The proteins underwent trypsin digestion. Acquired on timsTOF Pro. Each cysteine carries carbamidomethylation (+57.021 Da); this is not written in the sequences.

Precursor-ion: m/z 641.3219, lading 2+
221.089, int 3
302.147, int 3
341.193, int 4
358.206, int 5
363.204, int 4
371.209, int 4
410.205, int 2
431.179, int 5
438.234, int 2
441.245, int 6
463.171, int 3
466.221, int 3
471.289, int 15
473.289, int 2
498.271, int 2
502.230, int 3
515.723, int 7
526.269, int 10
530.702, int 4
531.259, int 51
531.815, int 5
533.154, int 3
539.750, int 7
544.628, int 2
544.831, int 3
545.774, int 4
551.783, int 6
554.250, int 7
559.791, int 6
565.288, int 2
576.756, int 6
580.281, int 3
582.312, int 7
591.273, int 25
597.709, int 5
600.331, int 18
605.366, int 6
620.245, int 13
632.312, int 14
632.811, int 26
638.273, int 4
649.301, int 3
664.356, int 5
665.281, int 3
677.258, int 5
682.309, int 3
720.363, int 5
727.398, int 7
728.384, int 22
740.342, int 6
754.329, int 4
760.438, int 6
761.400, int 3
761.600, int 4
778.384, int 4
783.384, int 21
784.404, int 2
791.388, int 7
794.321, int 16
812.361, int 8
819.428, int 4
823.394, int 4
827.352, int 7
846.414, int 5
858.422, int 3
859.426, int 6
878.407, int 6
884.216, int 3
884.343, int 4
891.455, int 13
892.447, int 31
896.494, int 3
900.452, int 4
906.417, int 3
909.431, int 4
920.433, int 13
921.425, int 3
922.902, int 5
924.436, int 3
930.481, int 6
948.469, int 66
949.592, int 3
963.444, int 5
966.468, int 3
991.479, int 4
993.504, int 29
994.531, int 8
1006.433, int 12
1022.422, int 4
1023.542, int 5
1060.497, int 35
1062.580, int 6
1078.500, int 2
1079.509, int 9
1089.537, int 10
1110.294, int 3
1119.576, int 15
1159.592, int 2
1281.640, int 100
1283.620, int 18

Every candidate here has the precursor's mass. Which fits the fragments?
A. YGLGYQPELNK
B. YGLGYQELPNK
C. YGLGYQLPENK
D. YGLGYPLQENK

B

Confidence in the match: 0.99
Labelled peaks:
221.089	b2
358.206	y3
466.221	y8-NH3++
471.289	y4
554.250	b5
559.791	y10++
582.312	y5-H2O
600.331	y5
632.312	precursor-H2O++
632.811	precursor-NH3++
665.281	b6-NH3
682.309	b6
728.384	y6
794.321	b7-NH3
891.455	y7
906.417	b8-H2O
924.436	b8
948.469	y8
1281.640	precursor